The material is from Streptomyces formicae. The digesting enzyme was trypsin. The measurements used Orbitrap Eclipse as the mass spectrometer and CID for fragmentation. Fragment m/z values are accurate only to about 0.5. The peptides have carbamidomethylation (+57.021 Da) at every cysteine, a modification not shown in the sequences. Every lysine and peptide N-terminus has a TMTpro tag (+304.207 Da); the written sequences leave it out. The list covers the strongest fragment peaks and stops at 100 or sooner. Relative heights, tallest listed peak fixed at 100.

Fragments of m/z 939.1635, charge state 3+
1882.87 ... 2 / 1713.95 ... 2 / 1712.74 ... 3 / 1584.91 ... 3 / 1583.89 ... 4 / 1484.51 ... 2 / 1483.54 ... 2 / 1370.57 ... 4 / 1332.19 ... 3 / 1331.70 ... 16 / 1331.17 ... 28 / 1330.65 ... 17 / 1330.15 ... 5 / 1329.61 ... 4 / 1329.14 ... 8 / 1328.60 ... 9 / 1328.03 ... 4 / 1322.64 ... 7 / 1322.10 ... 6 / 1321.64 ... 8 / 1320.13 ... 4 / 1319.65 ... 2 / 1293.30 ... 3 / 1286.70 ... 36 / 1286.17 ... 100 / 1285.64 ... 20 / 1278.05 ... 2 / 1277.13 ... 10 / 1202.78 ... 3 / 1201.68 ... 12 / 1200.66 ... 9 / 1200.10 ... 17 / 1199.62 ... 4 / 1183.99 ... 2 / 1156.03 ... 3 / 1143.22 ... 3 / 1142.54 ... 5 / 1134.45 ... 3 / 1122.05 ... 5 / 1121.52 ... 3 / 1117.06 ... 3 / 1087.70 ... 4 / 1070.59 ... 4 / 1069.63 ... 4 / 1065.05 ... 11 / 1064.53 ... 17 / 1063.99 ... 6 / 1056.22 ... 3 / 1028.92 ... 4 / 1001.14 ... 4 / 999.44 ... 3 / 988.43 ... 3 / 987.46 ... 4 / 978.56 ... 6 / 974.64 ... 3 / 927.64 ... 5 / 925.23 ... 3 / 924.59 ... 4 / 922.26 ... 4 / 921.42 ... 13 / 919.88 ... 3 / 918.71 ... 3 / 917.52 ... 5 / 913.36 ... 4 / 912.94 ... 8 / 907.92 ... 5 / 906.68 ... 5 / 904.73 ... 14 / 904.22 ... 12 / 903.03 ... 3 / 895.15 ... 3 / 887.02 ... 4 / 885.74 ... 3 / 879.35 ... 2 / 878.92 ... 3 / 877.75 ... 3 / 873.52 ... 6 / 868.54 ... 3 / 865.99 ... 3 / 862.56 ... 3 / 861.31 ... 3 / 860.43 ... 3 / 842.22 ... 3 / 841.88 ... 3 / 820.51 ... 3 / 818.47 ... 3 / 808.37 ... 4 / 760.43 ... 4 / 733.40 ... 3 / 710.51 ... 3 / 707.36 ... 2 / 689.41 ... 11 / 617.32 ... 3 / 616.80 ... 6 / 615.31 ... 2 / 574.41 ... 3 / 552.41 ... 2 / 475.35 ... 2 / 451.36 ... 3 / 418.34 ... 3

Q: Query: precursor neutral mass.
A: 2814.469 Da, calculated as (m/z − 1.00728) × 3.

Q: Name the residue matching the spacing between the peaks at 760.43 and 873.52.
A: Observed 113.09, residue mass 113.08, matched to leucine or isoleucine (L/I).

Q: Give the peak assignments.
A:
mz,ion
418.34,b1
475.35,b2
574.41,b3
689.41,b4
760.43,b5
860.43,y8
873.52,b6
912.94,y17-NH3++ or y17-H2O++
921.42,y17++
974.64,b7
978.56,b16++
1064.53,y20++
1087.70,b8
1121.52,y21++
1199.62,y23++
1201.68,b9
1202.78,b9 isotope
1277.13,b22-NH3++ or b22-H2O++
1286.17,b22++
1330.65,y12-NH3
1583.89,b13
1584.91,b13 isotope

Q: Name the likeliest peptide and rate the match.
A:
- LGVDALTINPGLDESRPTETADAR | high, 99%

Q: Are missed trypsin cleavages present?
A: It has none.

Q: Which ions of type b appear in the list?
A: b1, b2, b3, b4, b5, b6, b7, b8, b9, b13, b16 and b22.

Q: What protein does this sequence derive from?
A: Mannose-1-phosphate guanylyltransferase / Phosphomannomutase (KY5_1117c, A0A291Q3S1), residues 573 to 596.